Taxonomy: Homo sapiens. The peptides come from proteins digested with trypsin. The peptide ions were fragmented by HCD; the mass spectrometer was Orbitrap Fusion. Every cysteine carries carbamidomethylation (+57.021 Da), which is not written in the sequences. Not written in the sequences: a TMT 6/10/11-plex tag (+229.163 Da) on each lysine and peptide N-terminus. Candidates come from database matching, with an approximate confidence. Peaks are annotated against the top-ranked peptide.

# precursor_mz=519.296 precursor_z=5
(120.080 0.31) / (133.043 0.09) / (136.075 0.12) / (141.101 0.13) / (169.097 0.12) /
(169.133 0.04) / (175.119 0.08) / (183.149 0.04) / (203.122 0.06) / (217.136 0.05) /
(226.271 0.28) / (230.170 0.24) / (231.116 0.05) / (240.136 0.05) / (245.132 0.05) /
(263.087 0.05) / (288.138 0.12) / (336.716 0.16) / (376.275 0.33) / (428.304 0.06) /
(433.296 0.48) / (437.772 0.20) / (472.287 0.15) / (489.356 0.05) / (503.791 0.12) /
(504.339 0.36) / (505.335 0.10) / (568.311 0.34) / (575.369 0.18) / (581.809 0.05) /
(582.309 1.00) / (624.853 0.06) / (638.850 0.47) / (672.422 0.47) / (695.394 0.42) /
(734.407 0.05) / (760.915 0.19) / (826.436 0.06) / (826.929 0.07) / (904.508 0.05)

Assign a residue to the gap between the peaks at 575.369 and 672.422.
The spacing comes out at 97.053. That corresponds to proline (P), residue mass 97.053.

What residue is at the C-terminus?
That is lysine (K).

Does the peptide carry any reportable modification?
Nope.

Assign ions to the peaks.
133.043 imm. C(cam), 141.101 int(PA-CO), 169.097 int(PA), 203.122 int(MV-CO), 217.136 int(LM-CO), 230.170 tag ion, 231.116 int(MV), 245.132 int(LM), 263.087 int(MM), 288.138 int(MVG), 336.716 y5²⁺, 376.275 y1, 433.296 y2, 437.772 b4²⁺, 575.369 y4, 582.309 b6²⁺, 638.850 b7²⁺, 672.422 y5, 695.394 b8²⁺, 760.915 b9²⁺, 826.436 b10²⁺

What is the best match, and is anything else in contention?
SKAECEILMMVGLPAAGK, probability 99%

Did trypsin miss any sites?
1, on the C-terminal side of K2.

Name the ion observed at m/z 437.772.
At m/z 437.772: b4²⁺, corresponding to the first 4 residues (SKAE), charge 2+.

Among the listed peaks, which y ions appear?
y1, y2, y4 and y5.

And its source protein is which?
Heterogeneous nuclear ribonucleoprotein U-like protein 1 (HNRNPUL1, Q9BUJ2), residues 417 to 434.